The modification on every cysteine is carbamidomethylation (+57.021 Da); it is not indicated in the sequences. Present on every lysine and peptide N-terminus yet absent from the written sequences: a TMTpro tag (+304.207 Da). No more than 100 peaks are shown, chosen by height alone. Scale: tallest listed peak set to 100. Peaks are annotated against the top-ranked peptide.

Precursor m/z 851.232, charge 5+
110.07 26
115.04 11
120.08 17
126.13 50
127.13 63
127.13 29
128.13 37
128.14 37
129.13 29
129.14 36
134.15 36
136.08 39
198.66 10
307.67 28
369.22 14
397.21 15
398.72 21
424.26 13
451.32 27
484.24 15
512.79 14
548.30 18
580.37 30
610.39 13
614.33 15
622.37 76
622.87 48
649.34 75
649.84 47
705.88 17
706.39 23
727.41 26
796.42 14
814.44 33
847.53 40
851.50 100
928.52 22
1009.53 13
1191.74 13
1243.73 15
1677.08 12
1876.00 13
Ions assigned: 451.32 is y1, 580.37 is y2, 847.53 is y5, 424.26 is y5(2+), 1243.73 is y9, 622.37 is y9(2+), 614.33 is b3, 307.67 is b3(2+), 727.41 is b4, 814.44 is b5, 512.79 is b7(2+), 548.30 is b8(2+), 649.34 is b10(2+), 705.88 is b11(2+), 796.42 is b5-H2O, 398.72 is b5-H2O(2+), 369.22 is internal SPLA, 397.21 is internal PPTT, 484.24 is internal PLASD, 110.07 is imm. H, 136.08 is imm. Y, 126.13 is tag reporter, 127.13 is tag reporter, 127.13 is tag reporter, 128.13 is tag reporter, 128.14 is tag reporter, 129.13 is tag reporter, 129.14 is tag reporter, 134.15 is tag reporter, 622.87 is y9(2+) M+1, 649.84 is b10(2+) M+1, 706.39 is b11(2+) M+1
Interpretation: GHDLSPLASDILTNTSGSMDEGDDYLPPTTPAVEK
Posterior probability: 0.90
Also possible: -
Modified residues: only the fixed ones
Molecular formula: C171[13C]14H293N41[15N]4O66S
Theoretical neutral mass: 4251.1026 Da
Intensity explained: 82%
Cleavages seen: 11 of 34
Protein: Microtubule-associated protein 2 (Map2, P20357)
Measured neutral mass: 4251.124 Da

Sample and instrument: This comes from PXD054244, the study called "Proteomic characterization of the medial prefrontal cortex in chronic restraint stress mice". The sample was taken from Mus musculus. Sample details: material: medial prefrontal cortex. Cleaved with trypsin. MS used: Orbitrap Fusion Lumos.